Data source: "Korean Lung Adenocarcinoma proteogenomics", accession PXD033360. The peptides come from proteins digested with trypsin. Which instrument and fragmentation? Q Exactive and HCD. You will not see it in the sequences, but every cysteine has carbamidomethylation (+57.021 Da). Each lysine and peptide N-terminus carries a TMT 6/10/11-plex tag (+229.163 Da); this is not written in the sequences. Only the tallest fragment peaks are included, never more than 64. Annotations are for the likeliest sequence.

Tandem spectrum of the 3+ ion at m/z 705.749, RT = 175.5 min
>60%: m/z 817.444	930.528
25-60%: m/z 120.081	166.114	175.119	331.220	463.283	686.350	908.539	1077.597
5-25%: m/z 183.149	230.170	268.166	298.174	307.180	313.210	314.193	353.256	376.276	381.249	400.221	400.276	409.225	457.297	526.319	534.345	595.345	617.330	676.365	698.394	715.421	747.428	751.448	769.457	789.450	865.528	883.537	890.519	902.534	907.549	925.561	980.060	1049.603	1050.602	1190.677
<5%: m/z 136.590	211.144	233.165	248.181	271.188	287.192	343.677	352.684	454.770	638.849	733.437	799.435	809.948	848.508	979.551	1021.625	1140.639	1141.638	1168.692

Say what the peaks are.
[(175.119, "y1 +R"), (331.220, "y2 +R"), (166.114, "y2(2+)"), (715.421, "y6"), (925.561, "y8 +PL"), (463.283, "y8(2+)"), (287.192, "b1 +G"), (400.276, "b2 +L"), (457.297, "b3 +G"), (617.330, "b4 +C"), (817.444, "b6 +SL"), (930.528, "b7 +L"), (1077.597, "b8 +F"), (1190.677, "b9 +I"), (313.210, "y2-H2O"), (314.193, "y2-NH3"), (698.394, "y6-NH3"), (907.549, "y8-H2O"), (908.539, "y8-NH3"), (454.770, "y8-NH3(2+)"), (1021.625, "y9-NH3"), (1168.692, "y10-NH3"), (686.350, "b5-H2O"), (799.435, "b6-H2O"), (789.450, "a6"), (902.534, "a7"), (1049.603, "a8"), (183.149, "int IP-CO"), (211.144, "int IP"), (268.166, "int PLG"), (381.249, "int IPLG"), (595.345, "int PLGLVD"), (120.081, "F immonium"), (230.170, "tag ion"), (1050.602, "a8 isotope")]

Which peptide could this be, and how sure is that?
GLGCSLLFIPLGLVDRR
Probability: 99%
Other candidates: -

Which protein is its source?
Dol-P-Man:Man(7)GlcNAc(2)-PP-Dol alpha-1,6-mannosyltransferase (ALG12, Q9BV10), residues 271 to 287.

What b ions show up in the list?
b1, b2, b3, b4, b6, b7, b8 and b9.